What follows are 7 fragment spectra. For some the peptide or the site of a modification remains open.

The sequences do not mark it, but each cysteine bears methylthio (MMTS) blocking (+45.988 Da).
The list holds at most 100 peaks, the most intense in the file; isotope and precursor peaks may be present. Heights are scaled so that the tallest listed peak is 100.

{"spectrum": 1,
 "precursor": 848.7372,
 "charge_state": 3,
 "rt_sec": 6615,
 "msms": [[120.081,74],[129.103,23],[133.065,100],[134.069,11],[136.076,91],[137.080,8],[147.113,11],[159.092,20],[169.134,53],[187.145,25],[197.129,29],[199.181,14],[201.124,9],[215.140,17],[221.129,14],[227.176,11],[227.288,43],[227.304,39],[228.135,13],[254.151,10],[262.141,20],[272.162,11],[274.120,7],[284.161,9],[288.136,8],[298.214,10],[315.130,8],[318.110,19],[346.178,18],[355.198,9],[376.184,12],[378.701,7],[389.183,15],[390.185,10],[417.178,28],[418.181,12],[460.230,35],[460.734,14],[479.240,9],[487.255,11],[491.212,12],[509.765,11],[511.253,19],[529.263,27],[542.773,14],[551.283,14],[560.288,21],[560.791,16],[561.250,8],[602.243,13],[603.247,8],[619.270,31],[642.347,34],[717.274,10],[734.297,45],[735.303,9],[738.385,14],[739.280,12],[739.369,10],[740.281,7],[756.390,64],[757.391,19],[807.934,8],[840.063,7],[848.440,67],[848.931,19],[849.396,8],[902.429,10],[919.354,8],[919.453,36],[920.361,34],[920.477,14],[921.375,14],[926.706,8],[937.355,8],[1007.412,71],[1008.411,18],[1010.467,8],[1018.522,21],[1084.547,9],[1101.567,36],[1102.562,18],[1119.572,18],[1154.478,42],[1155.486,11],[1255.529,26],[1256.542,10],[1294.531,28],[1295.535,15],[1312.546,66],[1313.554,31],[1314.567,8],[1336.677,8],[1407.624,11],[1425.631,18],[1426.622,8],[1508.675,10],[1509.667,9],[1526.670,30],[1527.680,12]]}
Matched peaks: y1 at 147.11; y2 at 262.14; y3 at 376.18; y4 at 491.21; y5 at 619.27; y6 at 734.30; y8 at 1007.41; y9 at 1154.48; y10 at 1255.53; y11 at 1312.55; y12 at 1425.63; y13 at 1526.67; b2 at 197.13; b3 at 284.16; b6 at 529.26; b7 at 642.35; b8 at 756.39; b9 at 919.45; b10 at 1018.52; b11 at 1119.57; y1-H2O at 129.10; y5-NH3 at 602.24; y6-NH3 at 717.27; y11-H2O at 1294.53; y12-H2O at 1407.62; y13-H2O at 1508.68; b6-H2O at 511.25; b8-H2O at 738.39; b8-NH3 at 739.37; b9-NH3 at 902.43; b11-H2O at 1101.57; a2 at 169.13; int(TL-CO) at 187.15; int(VT) at 201.12; int(TL) at 215.14; int(LN) at 228.14; int(SAL-H2O) at 254.15; int(SAL) at 272.16; int(SW) at 274.12; imm. F at 120.08; imm. Y at 136.08; imm. W at 159.09; imm. Y isotope at 137.08; y5-NH3 isotope at 603.25; y6 isotope at 735.30; b8 isotope at 757.39; y8 isotope at 1008.41; b11-H2O isotope at 1102.56; y9 isotope at 1155.49; y10 isotope at 1256.54; y11-H2O isotope at 1295.54; y11 isotope at 1313.55; y11 2nd isotope at 1314.57; y12 isotope at 1426.62; y13-H2O isotope at 1509.67; y13 isotope at 1527.68
ID: PVSSSALNYVTLGTFSWDQDNDK
Estimated confidence: confident, 99%

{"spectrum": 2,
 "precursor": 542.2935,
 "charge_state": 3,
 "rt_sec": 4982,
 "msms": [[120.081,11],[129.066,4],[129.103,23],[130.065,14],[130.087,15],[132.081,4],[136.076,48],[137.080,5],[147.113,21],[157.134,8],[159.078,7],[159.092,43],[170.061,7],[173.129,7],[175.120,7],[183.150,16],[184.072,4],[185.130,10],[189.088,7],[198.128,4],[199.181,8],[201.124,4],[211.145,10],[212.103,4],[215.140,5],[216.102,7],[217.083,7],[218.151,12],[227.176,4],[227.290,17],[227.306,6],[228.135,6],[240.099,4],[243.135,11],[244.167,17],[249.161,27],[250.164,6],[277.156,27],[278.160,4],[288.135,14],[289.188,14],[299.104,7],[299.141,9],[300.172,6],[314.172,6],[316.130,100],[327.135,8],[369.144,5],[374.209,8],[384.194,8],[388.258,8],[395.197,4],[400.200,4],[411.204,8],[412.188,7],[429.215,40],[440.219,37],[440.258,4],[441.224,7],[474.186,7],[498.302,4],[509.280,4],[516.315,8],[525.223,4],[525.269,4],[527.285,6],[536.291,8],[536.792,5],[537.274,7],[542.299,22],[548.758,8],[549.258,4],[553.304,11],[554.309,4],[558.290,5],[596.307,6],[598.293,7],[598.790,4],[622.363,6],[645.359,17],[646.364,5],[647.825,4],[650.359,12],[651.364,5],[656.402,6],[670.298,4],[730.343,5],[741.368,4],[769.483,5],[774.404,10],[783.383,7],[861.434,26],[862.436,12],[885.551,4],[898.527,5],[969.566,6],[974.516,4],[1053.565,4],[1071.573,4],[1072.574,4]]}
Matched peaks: y1 at 147.11; y2 at 218.15; y3 at 289.19; y4 at 388.26; y5 at 516.32; y6 at 645.36; y7 at 774.40; y8 at 861.43; y9 at 974.52; y10 at 1071.57; y10 2+ at 536.29; b2 at 277.16; b3 at 440.22; b4 at 553.30; b5 at 650.36; y1-H2O at 129.10; y1-NH3 at 130.09; y2-NH3 at 201.12; y10-H2O at 1053.57; y10-H2O 2+ at 527.29; a2 at 249.16; a5 at 622.36; int(YLP) at 374.21; int(SEEQ) at 474.19; int(YYLP) at 537.27; imm. Y at 136.08; imm. Y isotope at 137.08; a2 isotope at 250.16; b2 isotope at 278.16; b3 isotope at 441.22; y10 2+ isotope at 536.79; b4 isotope at 554.31; y6 isotope at 646.36; b5 isotope at 651.36; y8 isotope at 862.44; y10 isotope at 1072.57
ID: IYYLPLSEEQVAAK selected as M+1
Estimated confidence: confident, 99%

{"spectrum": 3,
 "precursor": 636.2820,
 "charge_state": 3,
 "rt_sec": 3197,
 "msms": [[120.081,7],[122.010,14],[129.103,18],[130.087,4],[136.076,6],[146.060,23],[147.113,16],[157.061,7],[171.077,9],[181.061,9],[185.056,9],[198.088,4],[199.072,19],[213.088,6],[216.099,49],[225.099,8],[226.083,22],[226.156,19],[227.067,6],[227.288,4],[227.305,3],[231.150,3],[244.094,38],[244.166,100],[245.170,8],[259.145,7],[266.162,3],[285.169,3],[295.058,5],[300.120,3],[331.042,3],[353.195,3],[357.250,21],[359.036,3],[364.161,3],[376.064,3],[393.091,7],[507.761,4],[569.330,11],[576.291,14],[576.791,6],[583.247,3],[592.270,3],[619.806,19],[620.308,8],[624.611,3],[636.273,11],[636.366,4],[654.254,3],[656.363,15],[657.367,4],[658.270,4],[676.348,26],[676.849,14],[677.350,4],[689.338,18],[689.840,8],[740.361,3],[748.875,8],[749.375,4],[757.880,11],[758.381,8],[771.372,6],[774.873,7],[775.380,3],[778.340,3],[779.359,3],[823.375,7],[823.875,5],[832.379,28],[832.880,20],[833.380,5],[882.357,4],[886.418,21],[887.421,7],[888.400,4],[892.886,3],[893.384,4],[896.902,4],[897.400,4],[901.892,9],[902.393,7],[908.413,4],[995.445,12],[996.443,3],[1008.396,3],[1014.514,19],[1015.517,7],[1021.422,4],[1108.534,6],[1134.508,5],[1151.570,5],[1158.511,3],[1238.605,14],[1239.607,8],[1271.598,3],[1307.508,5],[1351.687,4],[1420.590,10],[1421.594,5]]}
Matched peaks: none made
ID: unidentified

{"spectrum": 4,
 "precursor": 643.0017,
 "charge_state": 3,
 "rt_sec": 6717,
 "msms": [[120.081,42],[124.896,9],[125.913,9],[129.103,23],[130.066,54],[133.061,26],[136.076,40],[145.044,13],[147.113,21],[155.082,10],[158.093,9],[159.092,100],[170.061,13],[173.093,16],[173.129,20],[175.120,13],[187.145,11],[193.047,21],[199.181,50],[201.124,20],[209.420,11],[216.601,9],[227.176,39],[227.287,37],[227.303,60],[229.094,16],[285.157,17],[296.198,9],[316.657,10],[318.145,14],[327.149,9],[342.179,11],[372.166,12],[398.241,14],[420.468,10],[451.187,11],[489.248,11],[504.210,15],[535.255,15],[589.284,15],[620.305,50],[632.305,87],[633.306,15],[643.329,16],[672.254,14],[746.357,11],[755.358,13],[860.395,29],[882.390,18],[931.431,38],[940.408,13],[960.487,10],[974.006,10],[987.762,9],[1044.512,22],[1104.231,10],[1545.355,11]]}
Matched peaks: y1 at 147.11; y4 at 535.26; y5 at 632.31; y5 2+ at 316.66; y6 at 746.36; y7 at 860.40; y8 at 931.43; y9 at 1044.51; b2 at 227.18; y1-H2O at 129.10; a2 at 199.18; int(VNA) at 285.16; int(NAW) at 372.17; int(LVNA) at 398.24; imm. W at 159.09; y5 isotope at 633.31
ID: ILVNAWWLANNPN[+0.9840]SWK
Estimated confidence: probable, 95%

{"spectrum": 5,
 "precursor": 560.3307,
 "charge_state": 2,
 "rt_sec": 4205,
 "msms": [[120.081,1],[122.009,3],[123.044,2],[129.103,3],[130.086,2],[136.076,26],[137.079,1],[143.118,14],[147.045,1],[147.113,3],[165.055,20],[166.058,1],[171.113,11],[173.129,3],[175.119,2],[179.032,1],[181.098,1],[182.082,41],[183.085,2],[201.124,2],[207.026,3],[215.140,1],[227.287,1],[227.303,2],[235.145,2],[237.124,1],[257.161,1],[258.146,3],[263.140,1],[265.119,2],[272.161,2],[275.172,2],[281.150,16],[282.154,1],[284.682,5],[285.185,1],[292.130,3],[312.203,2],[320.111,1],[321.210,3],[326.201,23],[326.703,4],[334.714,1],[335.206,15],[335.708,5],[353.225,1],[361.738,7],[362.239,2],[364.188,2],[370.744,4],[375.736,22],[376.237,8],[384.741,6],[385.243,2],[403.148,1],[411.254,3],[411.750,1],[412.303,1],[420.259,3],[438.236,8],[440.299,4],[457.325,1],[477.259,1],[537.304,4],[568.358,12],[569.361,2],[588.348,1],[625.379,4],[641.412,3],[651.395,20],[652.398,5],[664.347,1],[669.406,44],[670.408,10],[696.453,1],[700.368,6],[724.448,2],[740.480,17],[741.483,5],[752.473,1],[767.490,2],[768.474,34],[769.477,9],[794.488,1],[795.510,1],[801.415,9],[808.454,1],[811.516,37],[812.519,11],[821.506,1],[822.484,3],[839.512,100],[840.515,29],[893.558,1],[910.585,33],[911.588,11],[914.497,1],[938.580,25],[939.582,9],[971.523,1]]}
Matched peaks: y1 at 182.08; y2 at 281.15; b4 at 440.30; b5 at 568.36; b5 2+ at 284.68; b6 at 669.41; b6 2+ at 335.21; b7 at 768.47; b7 2+ at 384.74; b8 at 839.51; b8 2+ at 420.26; b9 at 938.58; y2-H2O at 263.14; b6-H2O at 651.40; b6-H2O 2+ at 326.20; b7-H2O 2+ at 375.74; b8-H2O at 821.51; b8-NH3 at 822.48; b8-H2O 2+ at 411.25; b8-NH3 2+ at 411.75; a4 at 412.30; a6 at 641.41; a7 at 740.48; a8 at 811.52; a9 at 910.59; int(LG-CO) at 143.12; int(LG) at 171.11; int(TV-CO) at 173.13; int(TV) at 201.12; int(TVA) at 272.16; imm. Y at 136.08; imm. Y isotope at 137.08; y1 isotope at 183.09; y2 isotope at 282.15; b5 2+ isotope at 285.19; b6-H2O 2+ isotope at 326.70; b6 2+ isotope at 335.71; b7-H2O 2+ isotope at 376.24; b7 2+ isotope at 385.24; b5 isotope at 569.36; b6-H2O isotope at 652.40; b6 isotope at 670.41; a7 isotope at 741.48; b7 isotope at 769.48; a8 isotope at 812.52; b8 isotope at 840.52; a9 isotope at 911.59; b9 isotope at 939.58
ID: RLGIQTVAVY
Estimated confidence: confident, 99%

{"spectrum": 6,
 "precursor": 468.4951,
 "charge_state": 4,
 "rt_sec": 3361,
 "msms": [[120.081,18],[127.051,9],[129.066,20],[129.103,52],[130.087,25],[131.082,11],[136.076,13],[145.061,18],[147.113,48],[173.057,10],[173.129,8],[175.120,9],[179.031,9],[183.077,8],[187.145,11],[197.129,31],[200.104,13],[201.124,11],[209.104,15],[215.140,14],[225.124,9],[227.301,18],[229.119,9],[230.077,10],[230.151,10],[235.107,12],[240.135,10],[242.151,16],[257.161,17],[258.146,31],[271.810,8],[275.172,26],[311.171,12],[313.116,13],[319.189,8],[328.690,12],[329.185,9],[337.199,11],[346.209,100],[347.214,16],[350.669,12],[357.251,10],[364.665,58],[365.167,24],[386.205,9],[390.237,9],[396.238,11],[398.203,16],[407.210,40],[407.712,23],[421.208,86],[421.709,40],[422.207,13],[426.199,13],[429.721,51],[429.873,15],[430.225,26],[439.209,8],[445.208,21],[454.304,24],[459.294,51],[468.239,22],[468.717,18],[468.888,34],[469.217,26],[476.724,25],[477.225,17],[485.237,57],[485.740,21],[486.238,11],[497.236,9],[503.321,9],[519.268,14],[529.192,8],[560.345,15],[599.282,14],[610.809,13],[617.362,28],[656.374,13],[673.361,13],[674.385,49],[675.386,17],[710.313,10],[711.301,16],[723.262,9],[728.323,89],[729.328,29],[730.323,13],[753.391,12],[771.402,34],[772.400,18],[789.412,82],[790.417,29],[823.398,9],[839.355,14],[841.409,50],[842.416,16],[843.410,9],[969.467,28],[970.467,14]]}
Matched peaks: y1 at 147.11; y2 at 275.17; y3 at 346.21; y4 at 459.29; y4 2+ at 230.15; y5 at 560.35; y6 at 617.36; y7 at 674.39; y8 at 789.41; b3 at 337.20; b5 at 599.28; b6 at 728.32; b6 2+ at 364.67; b7 at 841.41; b7 2+ at 421.21; b8 at 969.47; b8 2+ at 485.24; y1-H2O at 129.10; y1-NH3 at 130.09; y2-H2O at 257.16; y2-NH3 at 258.15; y3-NH3 at 329.19; y7-H2O at 656.37; y7-H2O 2+ at 328.69; y8-H2O at 771.40; y8-H2O 2+ at 386.21; b3-H2O at 319.19; b6-H2O at 710.31; b6-NH3 at 711.30; b7-H2O at 823.40; b8-NH3 2+ at 476.72; int(N[+0.9840]G-CO) at 145.06; int(N[+0.9840]G) at 173.06; int(TI-CO) at 187.15; int(TI-H2O) at 197.13; int(AQ) at 200.10; int(IN[+0.9840]-CO) at 201.12; int(AH) at 209.10; int(TI) at 215.14; int(IN[+0.9840]) at 229.12; int(N[+0.9840]GG) at 230.08; int(IQ) at 242.15; int(HMME) at 529.19; y3 isotope at 347.21; b6 2+ isotope at 365.17; b7 2+ isotope at 421.71; b7 2+ 2nd isotope at 422.21; b8-NH3 2+ isotope at 477.23; b8 2+ isotope at 485.74; b8 2+ 2nd isotope at 486.24; y7 isotope at 675.39; b6 isotope at 729.33; y8-H2O isotope at 772.40; y8 isotope at 790.42; b7 isotope at 842.42; b8 isotope at 970.47
ID: KAHMMEIQIN[+0.9840]GGTIAQK
Estimated confidence: probable, 90%

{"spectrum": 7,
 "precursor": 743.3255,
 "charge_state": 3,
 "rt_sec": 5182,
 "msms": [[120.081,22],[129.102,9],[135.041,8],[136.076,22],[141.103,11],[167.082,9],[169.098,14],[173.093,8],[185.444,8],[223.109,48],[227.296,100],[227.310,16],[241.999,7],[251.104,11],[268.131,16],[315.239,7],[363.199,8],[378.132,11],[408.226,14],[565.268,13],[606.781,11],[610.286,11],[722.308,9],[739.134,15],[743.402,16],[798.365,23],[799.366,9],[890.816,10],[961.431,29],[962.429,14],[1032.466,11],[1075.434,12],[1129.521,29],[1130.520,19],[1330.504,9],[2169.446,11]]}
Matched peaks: y4 at 408.23; y6 at 610.29; y8 at 798.37; y9 at 961.43; y10 at 1032.47; y11 at 1129.52; y11 2+ at 565.27; b2 at 251.10; y1-H2O at 129.10; y12-H2O 2+ at 606.78; a2 at 223.11; int(PA-CO) at 141.10; int(PA) at 169.10; int(FDD) at 378.13; imm. F at 120.08; imm. Y at 136.08; y8 isotope at 799.37; y9 isotope at 962.43; y11 isotope at 1130.52
ID: SYFDDSVPSTPAYSTSDFGGK
Estimated confidence: probable, 90%

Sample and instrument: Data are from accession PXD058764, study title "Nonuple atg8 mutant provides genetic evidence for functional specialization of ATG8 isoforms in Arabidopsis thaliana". Derived from Arabidopsis thaliana. Seedlings in ½ MS or nitrogen-free ½ MS overnight, 50 µM biotin 1 h; streptavidin pull-down, on-bead trypsin digestion; nanoLC C18 120 min gradient, Orbitrap Exploris 480 DDA with FAIMS (CV −45/−60/−75 V). Sample conditions: strain: Col-0; material: seedlings, 7-day-old; extract: streptavidin pull-down of biotinylated proteins, on-bead trypsin digest. The enzyme used for digestion was trypsin. Instrument and fragmentation method: Orbitrap Exploris 480, HCD.